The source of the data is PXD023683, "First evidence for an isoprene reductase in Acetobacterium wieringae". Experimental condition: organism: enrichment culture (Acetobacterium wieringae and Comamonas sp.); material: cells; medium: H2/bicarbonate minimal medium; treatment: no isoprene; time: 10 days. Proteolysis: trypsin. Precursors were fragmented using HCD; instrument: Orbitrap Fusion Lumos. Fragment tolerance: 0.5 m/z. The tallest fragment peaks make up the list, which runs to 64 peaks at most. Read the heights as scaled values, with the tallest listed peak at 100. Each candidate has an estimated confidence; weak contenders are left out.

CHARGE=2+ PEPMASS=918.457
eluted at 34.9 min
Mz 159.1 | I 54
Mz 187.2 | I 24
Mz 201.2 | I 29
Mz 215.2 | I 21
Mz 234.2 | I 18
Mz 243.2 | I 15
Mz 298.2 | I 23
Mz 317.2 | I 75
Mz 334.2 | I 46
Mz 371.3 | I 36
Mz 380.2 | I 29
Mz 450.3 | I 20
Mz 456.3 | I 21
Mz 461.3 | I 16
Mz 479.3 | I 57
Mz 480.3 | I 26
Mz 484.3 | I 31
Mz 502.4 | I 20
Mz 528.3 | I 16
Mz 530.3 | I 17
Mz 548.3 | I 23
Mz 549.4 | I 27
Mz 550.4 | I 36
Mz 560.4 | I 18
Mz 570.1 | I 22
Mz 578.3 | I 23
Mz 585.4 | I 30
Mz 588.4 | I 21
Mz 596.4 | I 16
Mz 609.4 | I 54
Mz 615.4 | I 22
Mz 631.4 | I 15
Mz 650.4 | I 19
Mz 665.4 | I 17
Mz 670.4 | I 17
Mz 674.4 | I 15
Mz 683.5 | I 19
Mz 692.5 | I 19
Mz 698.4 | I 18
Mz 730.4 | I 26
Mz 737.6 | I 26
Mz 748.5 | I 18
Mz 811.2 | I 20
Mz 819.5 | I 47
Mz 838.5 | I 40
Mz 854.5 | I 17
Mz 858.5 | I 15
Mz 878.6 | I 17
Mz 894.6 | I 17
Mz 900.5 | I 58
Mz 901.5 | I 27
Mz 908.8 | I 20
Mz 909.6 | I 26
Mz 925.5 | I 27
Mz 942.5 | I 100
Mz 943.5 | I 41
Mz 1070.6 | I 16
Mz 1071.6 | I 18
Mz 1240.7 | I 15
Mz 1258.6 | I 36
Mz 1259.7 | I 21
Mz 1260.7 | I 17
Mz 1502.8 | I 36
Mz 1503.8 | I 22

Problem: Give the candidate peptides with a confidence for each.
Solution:
1. VTYDVSTKPPATIEWE (confidence 99%)

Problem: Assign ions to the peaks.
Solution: 159.1 W immonium | 201.2 b2 | 317.2 y2-NH3 | 334.2 y2 | 461.3 b4-H2O | 479.3 b4 | 550.4 a5 | 560.4 b5-H2O | 578.3 b5 | 665.4 b6 | 730.4 y6-H2O | 748.5 y6 or b7-H2O | 894.6 b8 | 909.6 precursor-H2O^2 | 942.5 y8 | 943.5 y8 iso1 | 1070.6 y9 | 1071.6 b10-NH3 | 1258.6 y11 | 1259.7 y11 iso1 | 1502.8 b14 | 1503.8 b14 iso1

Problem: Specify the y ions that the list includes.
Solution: y2, y8, y9 and y11.

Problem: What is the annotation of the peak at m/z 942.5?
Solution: The identity of the m/z 942.5 peak is y8: the last 8 residues (PPATIEWE), charge 1+.

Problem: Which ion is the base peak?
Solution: The signal at m/z 942.5 is annotated y8: the last 8 residues (PPATIEWE), charge 1+.

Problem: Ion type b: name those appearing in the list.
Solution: b2, b4, b5, b6, b8 and b14.